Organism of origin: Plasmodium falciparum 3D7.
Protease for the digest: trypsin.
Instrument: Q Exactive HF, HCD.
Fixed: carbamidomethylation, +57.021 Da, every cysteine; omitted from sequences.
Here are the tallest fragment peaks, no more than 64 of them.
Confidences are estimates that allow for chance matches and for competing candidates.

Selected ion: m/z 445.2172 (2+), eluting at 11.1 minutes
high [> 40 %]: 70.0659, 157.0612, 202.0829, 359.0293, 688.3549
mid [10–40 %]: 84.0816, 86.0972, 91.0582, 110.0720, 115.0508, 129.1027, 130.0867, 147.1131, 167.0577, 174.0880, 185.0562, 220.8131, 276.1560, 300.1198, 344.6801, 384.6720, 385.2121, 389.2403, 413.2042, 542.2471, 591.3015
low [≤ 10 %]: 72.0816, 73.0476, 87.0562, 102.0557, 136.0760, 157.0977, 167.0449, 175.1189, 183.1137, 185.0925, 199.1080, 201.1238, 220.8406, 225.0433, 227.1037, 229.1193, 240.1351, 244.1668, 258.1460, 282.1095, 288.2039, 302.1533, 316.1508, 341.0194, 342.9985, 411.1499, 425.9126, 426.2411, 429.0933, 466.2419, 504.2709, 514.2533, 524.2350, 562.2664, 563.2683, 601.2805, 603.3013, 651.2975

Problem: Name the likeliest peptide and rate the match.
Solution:
1. SNPSDLEK, probability 99%

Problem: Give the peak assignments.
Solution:
147.1131 y1+ +K
276.1560 y2+ +E
389.2403 y3+ +L
504.2709 y4+ +D
591.3015 y5+ +S
688.3549 y6+ +P
344.6801 y6++
202.0829 b2+ +SN
129.1027 y1-H2O+
130.0867 y1-NH3+
258.1460 y2-H2O+
185.0562 b2-NH3+
282.1095 b3-NH3+
174.0880 a2+
300.1198 PSD internal
316.1508 SDL internal
413.2042 PSDL internal
542.2471 PSDLE internal
70.0659 Imm-P
84.0816 Imm-K-NH3
86.0972 Imm-L/I
87.0562 Imm-N
102.0557 Imm-E

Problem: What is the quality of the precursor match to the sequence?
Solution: The theoretical m/z is 445.2167, which gives an error of +1.1 ppm.

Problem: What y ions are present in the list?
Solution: y1, y2, y3, y4, y5 and y6.

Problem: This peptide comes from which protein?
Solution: 40S ribosomal protein S7 (PF3D7_1302800, Q8IET7), residues 11 to 18.